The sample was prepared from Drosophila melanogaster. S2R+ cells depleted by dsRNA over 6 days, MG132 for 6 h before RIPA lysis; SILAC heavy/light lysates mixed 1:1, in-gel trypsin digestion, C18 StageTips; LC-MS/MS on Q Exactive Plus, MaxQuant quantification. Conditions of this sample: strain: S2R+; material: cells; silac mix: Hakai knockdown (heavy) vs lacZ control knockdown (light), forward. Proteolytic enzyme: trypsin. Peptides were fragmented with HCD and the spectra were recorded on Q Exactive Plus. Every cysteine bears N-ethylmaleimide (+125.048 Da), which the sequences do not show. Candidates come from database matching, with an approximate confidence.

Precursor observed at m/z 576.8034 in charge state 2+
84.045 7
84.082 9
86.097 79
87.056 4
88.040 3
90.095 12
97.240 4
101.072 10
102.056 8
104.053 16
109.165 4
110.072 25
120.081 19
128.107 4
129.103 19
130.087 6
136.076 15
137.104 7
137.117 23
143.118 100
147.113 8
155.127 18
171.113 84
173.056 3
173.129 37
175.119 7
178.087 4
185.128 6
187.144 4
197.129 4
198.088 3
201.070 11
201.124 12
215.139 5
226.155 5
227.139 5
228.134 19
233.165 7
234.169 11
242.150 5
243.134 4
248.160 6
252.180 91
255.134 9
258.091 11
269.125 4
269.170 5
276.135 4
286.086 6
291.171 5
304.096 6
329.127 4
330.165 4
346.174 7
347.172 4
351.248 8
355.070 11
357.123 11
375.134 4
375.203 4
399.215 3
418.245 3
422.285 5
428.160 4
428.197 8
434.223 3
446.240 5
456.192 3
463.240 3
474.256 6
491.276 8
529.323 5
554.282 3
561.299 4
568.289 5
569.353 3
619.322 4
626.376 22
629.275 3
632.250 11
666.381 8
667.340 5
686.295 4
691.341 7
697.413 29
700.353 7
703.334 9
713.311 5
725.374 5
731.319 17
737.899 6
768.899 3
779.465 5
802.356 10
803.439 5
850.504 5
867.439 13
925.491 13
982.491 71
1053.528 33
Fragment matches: 155.127: y1, 252.180: y2, 351.248: y3, 422.285: y4, 569.353: y5, 626.376: y6, 697.413: y7, 463.240: y8(2+), 982.491: y9, 1053.528: y10, 171.113: b2, 228.134: b3, 456.192: b4, 731.319: b7, 802.356: b8, 137.117: y1-18, 234.169: y2-18, 713.311: b7-18, 143.118: a2, 428.197: a4, 568.289: precursor-17(2+), 197.129: int. VP, 258.091: int. GC-28, 276.135: int. AGF, 286.086: int. GC, 347.172: int. AGFA, 357.123: int. AGC, 375.203: int. GFAV, 428.160: int. AGCA, 120.081: imm(F)
Shortlist:
1) VAGCAGFAVPK(+8.01)	99%
Modified residues: a heavy SILAC label on K11
Calculated mass: 1151.5889 Da
Precursor mass error: +2.9 ppm
Explained intensity: 53%
Cleavages seen: 10 of 10